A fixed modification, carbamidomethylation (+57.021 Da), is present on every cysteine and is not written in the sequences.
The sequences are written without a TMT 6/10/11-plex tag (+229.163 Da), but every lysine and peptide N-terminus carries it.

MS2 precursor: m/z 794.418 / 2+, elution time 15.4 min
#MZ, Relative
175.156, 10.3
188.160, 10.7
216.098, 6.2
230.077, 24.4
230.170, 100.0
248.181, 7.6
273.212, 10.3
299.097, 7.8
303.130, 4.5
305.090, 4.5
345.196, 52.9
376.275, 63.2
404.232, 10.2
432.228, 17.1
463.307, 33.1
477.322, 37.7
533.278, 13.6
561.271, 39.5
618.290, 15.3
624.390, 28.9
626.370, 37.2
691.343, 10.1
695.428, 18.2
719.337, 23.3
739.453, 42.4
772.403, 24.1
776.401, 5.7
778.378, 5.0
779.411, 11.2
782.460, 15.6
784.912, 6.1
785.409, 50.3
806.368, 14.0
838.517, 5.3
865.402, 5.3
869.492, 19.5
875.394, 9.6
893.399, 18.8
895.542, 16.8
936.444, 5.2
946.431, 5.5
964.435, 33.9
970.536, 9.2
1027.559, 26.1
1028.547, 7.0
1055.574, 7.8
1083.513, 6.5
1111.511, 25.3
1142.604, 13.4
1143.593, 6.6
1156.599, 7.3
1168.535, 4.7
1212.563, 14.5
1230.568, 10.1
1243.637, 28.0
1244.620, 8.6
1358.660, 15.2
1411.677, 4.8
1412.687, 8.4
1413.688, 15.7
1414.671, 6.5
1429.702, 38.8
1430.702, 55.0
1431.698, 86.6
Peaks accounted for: 376.275: y1 | 477.322: y2 | 624.390: y3 | 695.428: y4 | 782.460: y5 | 869.492: y6 | 970.536: y7 | 1027.559: y8 | 1156.599: y9 | 1243.637: y10 | 345.196: b1 | 432.228: b2 | 561.271: b3 | 618.290: b4 | 719.337: b5 | 806.368: b6 | 893.399: b7 | 964.435: b8 | 1111.511: b9 | 1212.563: b10 | 875.394: b7-H2O | 946.431: b8-H2O | 404.232: a2 | 533.278: a3 | 691.343: a5 | 778.378: a6 | 865.402: a7 | 936.444: a8 | 1083.513: a9 | 785.409: prec-H2O^2+ | 230.170: intact tag
Peptide: DSEGTSSAFTK - secure
Elemental formula: C62[13C]8H112N14[15N]2O25; Share of listed intensity explained: 57%; Protein: Macrophage-expressed gene 1 protein (MPEG1, A0A8V1A5A2); Organism: Gallus gallus; Observed mass: 1586.821 Da

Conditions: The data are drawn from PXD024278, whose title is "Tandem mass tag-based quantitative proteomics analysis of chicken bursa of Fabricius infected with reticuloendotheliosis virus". The sample was obtained from Gallus gallus. Experimental condition: strain: specific-pathogen-free chicken; material: bursa of Fabricius; fraction: 5. The proteins underwent trypsin digestion. Spectra were acquired by HCD fragmentation; the instrument was Q Exactive Plus.